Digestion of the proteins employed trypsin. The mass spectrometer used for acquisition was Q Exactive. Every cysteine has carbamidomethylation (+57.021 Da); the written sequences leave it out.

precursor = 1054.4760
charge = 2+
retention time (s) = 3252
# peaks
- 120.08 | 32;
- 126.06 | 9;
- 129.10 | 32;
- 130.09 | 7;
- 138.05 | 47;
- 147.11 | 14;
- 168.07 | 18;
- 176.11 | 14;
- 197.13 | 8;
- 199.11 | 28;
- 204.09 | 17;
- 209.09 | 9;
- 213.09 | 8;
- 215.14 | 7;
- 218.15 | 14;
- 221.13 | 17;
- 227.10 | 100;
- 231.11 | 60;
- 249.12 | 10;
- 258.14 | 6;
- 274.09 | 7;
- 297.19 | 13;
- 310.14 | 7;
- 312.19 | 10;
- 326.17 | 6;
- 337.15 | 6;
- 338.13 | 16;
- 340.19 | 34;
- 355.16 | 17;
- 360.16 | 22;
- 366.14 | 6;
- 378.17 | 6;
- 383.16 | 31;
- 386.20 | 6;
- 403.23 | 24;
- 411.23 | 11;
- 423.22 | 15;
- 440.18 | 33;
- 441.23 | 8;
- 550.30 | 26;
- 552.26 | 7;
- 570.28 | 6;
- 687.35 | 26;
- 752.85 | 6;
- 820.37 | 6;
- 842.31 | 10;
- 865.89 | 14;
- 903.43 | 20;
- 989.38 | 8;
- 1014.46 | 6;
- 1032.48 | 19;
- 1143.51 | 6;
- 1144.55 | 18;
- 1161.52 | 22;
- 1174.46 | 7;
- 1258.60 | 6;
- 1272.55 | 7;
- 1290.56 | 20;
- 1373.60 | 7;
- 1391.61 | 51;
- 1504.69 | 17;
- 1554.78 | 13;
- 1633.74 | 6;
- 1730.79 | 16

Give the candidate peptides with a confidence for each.
FTEPEITEEESEHFGQAK (0.99)

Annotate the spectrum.
120.08  F immonium
129.10  y1-H2O+
130.09  y1-NH3+
147.11  y1+
197.13  internal-IT-H2O
199.11  internal-EP-CO
209.09  internal-EP-H2O
215.14  internal-IT
218.15  y2+
221.13  a2+
227.10  internal-EP
231.11  b2-H2O+
249.12  b2+
340.19  internal-PEI
360.16  b3-H2O+
378.17  b3+
386.20  y4-NH3+
403.23  y4+
441.23  internal-PEIT
550.30  y5+
570.28  internal-PEITE
687.35  y6+
752.85  y13++
865.89  y15++
903.43  y8+
1014.46  y9-H2O+
1032.48  y9+
1143.51  y10-H2O+
1161.52  y10+
1272.55  y11-H2O+
1290.56  y11+
1373.60  y12-H2O+
1391.61  y12+
1504.69  y13+
1633.74  y14+
1730.79  y15+

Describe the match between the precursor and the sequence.
Computed m/z 1054.4764, giving -0.4 ppm error.

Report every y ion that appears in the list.
y1, y2, y4, y5, y6, y8, y9, y10, y11, y12, y13, y14 and y15.

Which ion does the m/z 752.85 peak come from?
m/z 752.85 = y13++; the last 13 residues (ITEEESEHFGQAK), charge 2+.

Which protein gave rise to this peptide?
Oligopeptide/dipeptide ABC transporter, permease protein (TDE_1074, Q73NS8), residues 83 to 100.